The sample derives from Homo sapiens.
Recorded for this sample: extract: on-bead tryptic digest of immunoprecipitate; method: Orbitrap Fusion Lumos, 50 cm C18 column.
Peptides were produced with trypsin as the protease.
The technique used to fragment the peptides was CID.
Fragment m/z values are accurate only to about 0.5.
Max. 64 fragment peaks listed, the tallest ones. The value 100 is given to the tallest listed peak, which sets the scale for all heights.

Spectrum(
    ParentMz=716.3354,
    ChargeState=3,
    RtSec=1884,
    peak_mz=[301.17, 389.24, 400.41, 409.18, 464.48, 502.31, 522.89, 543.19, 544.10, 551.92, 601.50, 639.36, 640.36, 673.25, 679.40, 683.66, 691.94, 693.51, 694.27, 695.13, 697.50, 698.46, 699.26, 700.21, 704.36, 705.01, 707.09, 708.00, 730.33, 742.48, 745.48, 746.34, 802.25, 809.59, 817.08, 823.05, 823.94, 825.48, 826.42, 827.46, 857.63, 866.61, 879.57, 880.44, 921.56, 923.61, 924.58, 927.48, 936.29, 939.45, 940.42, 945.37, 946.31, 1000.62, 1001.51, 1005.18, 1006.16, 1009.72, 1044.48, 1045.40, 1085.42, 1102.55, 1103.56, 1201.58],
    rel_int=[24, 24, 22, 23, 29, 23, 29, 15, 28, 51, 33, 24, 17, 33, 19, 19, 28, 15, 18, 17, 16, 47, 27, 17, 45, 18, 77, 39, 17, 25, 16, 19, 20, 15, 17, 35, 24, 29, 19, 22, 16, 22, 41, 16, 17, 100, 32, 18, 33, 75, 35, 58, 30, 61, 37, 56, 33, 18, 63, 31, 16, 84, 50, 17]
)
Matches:
- HYNEEGSQVYNDAHILEK via the M+1 peak - 90%
- M[Oxidation]EIGPVSSSRFGHYYDASK - 5%
The fragments do not clearly separate these candidates.
Modified residues: none | Elemental formula: C93H136N26O33 | Calculated mass: 2144.9763 Da | Measured neutral mass: 2145.984 Da (M+1 peak)
Annotated peaks, assuming the first: 389.24 = y3 | 502.31 = y4 | 639.36 = y5 | 825.48 = y7 | 939.45 = y8 | 1102.55 = y9 | 551.92 = y9²⁺ | 1201.58 = y10 | 601.50 = y10²⁺ | 866.61 = y15²⁺ | 923.61 = y16²⁺ | 1005.18 = y17²⁺ | 301.17 = b2 | 544.10 = b4 | 673.25 = b5 | 730.33 = b6 | 409.18 = b7²⁺ | 945.37 = b8 | 1044.48 = b9 | 522.89 = b9²⁺ | 823.05 = b14²⁺ | 879.57 = b15²⁺ | 936.29 = b16²⁺ | 1000.62 = b17²⁺ | 745.48 = b13-H2O²⁺ | 826.42 = y7 13C | 940.42 = y8 13C | 946.31 = b8 13C | 1045.40 = b9 13C | 1103.56 = y9 13C